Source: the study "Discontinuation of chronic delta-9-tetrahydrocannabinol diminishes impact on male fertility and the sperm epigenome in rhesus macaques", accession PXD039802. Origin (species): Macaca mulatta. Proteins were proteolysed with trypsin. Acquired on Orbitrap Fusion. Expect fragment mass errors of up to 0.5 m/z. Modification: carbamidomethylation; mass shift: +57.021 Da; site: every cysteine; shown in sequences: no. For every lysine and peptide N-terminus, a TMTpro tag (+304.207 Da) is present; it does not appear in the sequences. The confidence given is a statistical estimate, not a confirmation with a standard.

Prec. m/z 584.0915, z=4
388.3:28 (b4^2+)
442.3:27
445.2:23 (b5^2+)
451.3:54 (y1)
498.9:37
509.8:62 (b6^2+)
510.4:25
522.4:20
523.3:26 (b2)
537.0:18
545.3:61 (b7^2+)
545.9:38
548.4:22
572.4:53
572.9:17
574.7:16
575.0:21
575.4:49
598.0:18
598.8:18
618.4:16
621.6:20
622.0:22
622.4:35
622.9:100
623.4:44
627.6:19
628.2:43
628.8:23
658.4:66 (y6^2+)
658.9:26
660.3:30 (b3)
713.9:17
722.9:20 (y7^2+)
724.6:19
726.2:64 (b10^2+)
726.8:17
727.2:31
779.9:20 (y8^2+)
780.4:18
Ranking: {"AFHDNEATFLKK": 0.99}
PTMs: only the fixed ones | Formula: C89[13C]21H172N20[15N]6O28 | Explained intensity: 35% | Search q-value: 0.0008 | Precursor neutral mass: 2332.337 Da | Cleavage: one end was not made by the enzyme | Order not fixed by the main ion series: A1-F2, T8-L10